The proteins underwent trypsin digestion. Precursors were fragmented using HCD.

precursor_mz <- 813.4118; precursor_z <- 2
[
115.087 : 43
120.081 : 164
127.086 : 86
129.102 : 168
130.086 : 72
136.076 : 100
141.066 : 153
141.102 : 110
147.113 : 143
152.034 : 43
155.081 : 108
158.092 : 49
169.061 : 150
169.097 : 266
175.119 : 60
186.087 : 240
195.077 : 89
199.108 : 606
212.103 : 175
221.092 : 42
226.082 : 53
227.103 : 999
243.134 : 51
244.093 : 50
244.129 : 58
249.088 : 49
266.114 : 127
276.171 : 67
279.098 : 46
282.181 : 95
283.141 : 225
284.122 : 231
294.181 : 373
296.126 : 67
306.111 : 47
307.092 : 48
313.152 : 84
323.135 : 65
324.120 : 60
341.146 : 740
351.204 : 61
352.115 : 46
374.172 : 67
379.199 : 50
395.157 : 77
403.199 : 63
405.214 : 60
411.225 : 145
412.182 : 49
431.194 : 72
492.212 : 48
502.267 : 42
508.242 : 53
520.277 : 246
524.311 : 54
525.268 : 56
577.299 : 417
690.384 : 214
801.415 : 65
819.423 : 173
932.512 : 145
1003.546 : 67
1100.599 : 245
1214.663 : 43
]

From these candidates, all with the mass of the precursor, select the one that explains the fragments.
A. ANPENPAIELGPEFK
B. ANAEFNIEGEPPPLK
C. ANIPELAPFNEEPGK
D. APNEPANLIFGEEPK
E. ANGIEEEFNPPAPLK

A, peptide ANPENPAIELGPEFK. The b and y ions that match come to 12 for A, 2 for B, 3 for C, 7 for D and 2 for E.

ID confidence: 0.99
Identified fragments: 147.113 y1, 294.181 y2, 520.277 y4, 577.299 y5, 690.384 y6, 819.423 y7, 932.512 y8, 1003.546 y9, 1100.599 y10, 186.087 b2, 283.141 b3, 412.182 b4, 129.102 y1-H2O, 130.086 y1-NH3, 276.171 y2-H2O, 405.214 y3-H2O, 502.267 y4-H2O, 801.415 y7-H2O, 169.061 b2-NH3, 266.114 b3-NH3, 395.157 b4-NH3, 158.092 a2, 282.181 internal PAI, 284.122 internal GPE, 323.135 internal NPE-H2O, 341.146 internal NPE, 374.172 internal PEF, 411.225 internal PAIE, 431.194 internal GPEF, 524.311 internal PAIEL, 120.081 imm. F